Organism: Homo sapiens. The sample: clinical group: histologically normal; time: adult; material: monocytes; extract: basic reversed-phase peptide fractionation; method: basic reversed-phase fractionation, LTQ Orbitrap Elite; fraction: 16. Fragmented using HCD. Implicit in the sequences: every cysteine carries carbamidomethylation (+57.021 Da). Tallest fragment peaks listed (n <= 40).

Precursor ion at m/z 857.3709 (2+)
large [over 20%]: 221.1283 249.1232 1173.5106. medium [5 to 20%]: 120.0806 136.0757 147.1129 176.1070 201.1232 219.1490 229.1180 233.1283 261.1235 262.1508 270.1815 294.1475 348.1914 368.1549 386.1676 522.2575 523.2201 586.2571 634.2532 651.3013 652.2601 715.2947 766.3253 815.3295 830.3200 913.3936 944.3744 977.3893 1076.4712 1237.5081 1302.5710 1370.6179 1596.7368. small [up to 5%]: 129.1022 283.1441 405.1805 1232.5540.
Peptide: TFVEPYFDEYEM(ox)K
How sure: high
Modified residues: oxidation on M12 | Monoisotopic mass: 1712.7280 Da | Explained intensity: 84% | Measured neutral mass: 1712.727 Da | Order not fixed by the main ion series: T1-F2, P5-Y6, Y10-E11
Identified fragments:
- y1, 147.11
- y2, 294.15
- y4, 586.26
- y5, 715.29
- y6, 830.32
- y7, 977.39
- y9, 1237.51
- b2, 249.12
- b3, 348.19
- y1-18, 129.10
- y3-18, 405.18
- y4-64, 522.26
- y5-64, 651.30
- y6-64, 766.33
- y7-64, 913.39
- y9-64, 1173.51
- a2, 221.13
- int VE-28, 201.12
- int VE, 229.12
- int PY-28, 233.13
- int PY, 261.12
- int PYFD, 523.22
- int PYFDE, 652.26
- int PYFDEY, 815.33
- F immonium, 120.08
- Y immonium, 136.08